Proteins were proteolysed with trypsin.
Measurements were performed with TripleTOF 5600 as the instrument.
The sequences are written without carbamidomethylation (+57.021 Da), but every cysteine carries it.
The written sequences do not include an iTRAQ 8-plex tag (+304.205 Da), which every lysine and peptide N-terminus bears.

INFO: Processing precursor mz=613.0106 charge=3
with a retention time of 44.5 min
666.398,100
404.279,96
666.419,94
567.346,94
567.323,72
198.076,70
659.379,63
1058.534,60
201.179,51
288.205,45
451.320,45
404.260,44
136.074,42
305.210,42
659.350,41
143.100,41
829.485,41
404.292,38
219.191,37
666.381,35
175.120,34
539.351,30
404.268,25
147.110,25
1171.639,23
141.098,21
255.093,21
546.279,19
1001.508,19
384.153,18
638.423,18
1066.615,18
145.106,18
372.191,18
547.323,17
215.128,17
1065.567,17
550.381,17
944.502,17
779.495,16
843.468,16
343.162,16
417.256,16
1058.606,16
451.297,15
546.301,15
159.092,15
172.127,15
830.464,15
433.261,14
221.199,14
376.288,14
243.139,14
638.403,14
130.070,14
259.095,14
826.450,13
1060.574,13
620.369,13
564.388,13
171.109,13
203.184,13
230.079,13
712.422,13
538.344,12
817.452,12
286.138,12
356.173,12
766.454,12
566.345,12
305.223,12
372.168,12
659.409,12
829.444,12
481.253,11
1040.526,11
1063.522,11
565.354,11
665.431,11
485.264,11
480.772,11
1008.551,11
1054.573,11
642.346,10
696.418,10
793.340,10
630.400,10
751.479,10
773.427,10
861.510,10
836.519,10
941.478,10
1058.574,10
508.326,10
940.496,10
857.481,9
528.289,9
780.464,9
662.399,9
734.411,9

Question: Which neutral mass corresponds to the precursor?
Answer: Subtract 1.00728 from the m/z and multiply the result by 3: 1836.010 Da.

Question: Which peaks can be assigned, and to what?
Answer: 175.120 (y1+) | 288.205 (y2+) | 546.279 (y4+) | 659.379 (y5+) | 829.485 (y7+) | 944.502 (y8+) | 1001.508 (y9+) | 1058.534 (y10+) | 1171.639 (y11+) | 404.279 (b1+) | 567.346 (b2+) | 666.419 (b3+) | 779.495 (b4+) | 836.519 (b5+) | 1008.551 (b7+) | 1065.567 (b8+) | 642.346 (y5-NH3+) | 1040.526 (y10-H2O+) | 376.288 (a1+) | 539.351 (a2+) | 638.423 (a3+) | 230.079 (int. GGD) | 286.138 (int. DGI) | 343.162 (int. IGGD) | 136.074 (immonium Y) | 305.210 (intact tag)

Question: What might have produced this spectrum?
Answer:
1. VYVIGGDGILEELR (prob. 99%)

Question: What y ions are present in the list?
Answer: y1, y2, y4, y5, y7, y8, y9, y10 and y11.

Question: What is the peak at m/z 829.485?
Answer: The ion y7+ gives the peak at m/z 829.485; it corresponds to the last 7 residues (GILEELR), charge 1+.

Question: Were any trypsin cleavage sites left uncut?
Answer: None present.

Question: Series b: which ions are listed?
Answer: b1, b2, b3, b4, b5, b7 and b8.